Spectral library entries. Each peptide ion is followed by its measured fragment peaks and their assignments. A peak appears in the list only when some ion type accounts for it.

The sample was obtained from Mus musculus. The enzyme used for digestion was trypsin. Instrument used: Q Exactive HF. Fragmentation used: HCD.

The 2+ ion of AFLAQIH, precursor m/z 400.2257
ion 101.071: 108 = Q immonium,
ion 110.071: 168 = H immonium,
ion 120.081: 999 = F immonium,
ion 156.077: 605 = y1,
ion 191.118: 780 = a2,
ion 200.103: 96 = int(AQ),
ion 219.113: 301 = b2,
ion 269.161: 232 = y2,
ion 313.187: 319 = int(LAQ),
ion 380.192: 70 = y3-NH3,
ion 397.220: 52 = y3,
ion 468.256: 307 = y4,
ion 581.339: 233 = y5
Chance of being right: 99%

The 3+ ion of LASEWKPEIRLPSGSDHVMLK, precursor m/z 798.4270
ion 110.072: 222 = H immonium,
ion 129.102: 335 = y1-H2O,
ion 147.113: 262 = y1,
ion 157.134: 168 = a2,
ion 159.092: 147 = W immonium,
ion 185.128: 196 = b2,
ion 260.197: 172 = y2,
ion 315.181: 158 = int(WK),
ion 391.237: 242 = y3,
ion 559.286: 134 = a5,
ion 587.280: 105 = b5,
ion 627.364: 157 = y5,
ion 726.900: 232 = y13²⁺,
ion 737.053: 252 = y19³⁺,
ion 792.421: 149 = precursor-H2O³⁺,
ion 839.950: 999 = y15²⁺,
ion 883.960: 276 = b16²⁺,
ion 952.486: 266 = b17²⁺,
ion 997.038: 180 = y17²⁺,
ion 997.539: 254 = y17²⁺ 13C,
ion 1002.011: 131 = b18²⁺,
ion 1105.079: 115 = y19²⁺
Chance of being right: 99%

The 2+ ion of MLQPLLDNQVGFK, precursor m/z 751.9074
ion 101.071: 831 = Q immonium,
ion 104.053: 171 = M immonium,
ion 120.081: 484 = F immonium,
ion 129.102: 306 = y1-H2O,
ion 130.086: 172 = y1-NH3,
ion 147.113: 271 = y1,
ion 183.149: 212 = int(PL-CO),
ion 205.098: 125 = int(GF),
ion 211.144: 169 = int(PL),
ion 217.137: 751 = a2,
ion 242.150: 152 = int(LQ),
ion 245.131: 315 = b2,
ion 351.203: 145 = y3,
ion 373.189: 220 = b3,
ion 565.815: 142 = y10²⁺,
ion 620.838: 268 = y11-H2O²⁺,
ion 692.371: 219 = y6,
ion 807.397: 277 = y7,
ion 920.482: 251 = y8,
ion 1033.571: 129 = y9,
ion 1130.620: 999 = y10,
ion 1241.649: 103 = y11-NH3
Chance of being right: 99%

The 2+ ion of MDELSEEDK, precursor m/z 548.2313
ion 102.056: 145 = E immonium,
ion 104.053: 999 = M immonium,
ion 129.102: 354 = y1-H2O,
ion 130.087: 248 = y1-NH3,
ion 147.113: 241 = y1,
ion 217.083: 217 = int(SE),
ion 219.081: 379 = a2,
ion 245.078: 211 = int(DE),
ion 247.075: 723 = b2,
ion 262.140: 170 = y2,
ion 373.176: 116 = y3-H2O,
ion 376.119: 303 = b3,
ion 391.186: 169 = y3,
ion 607.256: 678 = y5,
ion 720.343: 331 = y6,
ion 831.375: 215 = y7-H2O,
ion 849.379: 502 = y7,
ion 964.404: 819 = y8
Chance of being right: 99%